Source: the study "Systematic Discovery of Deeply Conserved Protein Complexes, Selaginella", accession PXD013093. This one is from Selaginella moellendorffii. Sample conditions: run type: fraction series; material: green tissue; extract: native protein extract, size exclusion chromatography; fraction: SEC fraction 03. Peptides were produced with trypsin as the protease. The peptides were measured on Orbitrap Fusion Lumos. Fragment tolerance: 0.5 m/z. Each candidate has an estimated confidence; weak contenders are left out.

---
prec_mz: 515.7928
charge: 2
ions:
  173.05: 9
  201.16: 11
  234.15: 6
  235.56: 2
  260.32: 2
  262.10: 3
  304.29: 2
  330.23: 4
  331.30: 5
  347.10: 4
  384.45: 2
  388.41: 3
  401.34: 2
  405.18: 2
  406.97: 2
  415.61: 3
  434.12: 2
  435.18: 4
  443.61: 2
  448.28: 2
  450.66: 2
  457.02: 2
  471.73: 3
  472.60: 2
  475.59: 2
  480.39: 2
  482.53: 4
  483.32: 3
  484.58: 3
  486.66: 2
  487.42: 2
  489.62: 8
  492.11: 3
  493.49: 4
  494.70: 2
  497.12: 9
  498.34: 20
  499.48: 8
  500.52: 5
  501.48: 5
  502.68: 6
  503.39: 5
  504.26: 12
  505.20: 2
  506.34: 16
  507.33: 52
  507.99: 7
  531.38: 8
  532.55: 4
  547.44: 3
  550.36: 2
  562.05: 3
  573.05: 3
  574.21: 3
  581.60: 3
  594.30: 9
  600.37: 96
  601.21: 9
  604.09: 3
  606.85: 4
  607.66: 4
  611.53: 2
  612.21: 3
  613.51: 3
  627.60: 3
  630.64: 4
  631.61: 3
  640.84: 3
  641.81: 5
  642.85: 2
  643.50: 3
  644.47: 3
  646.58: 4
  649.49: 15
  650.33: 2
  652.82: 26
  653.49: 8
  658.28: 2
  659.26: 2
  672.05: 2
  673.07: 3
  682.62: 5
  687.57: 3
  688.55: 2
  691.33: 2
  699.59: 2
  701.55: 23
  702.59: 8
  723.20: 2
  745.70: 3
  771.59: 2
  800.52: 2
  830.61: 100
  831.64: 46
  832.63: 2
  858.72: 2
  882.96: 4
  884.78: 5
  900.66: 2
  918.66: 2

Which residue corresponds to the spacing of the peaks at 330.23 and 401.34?
Taking the difference yields 71.11, in agreement with alanine (A), residue mass 71.04.

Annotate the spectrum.
260.32 (y2 +IK), 331.30 (y3 +A), 388.41 (y4 +G), 701.55 (y7 +AEL), 830.61 (y8 +E), 201.16 (b2 +TV), 330.23 (b3 +E), 401.34 (b4 +A), 643.50 (b6 +EL), 771.59 (b8 +GA), 173.05 (a2), 702.59 (y7 iso1), 831.64 (y8 iso1)

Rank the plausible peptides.
TVEAELGAIK (secure)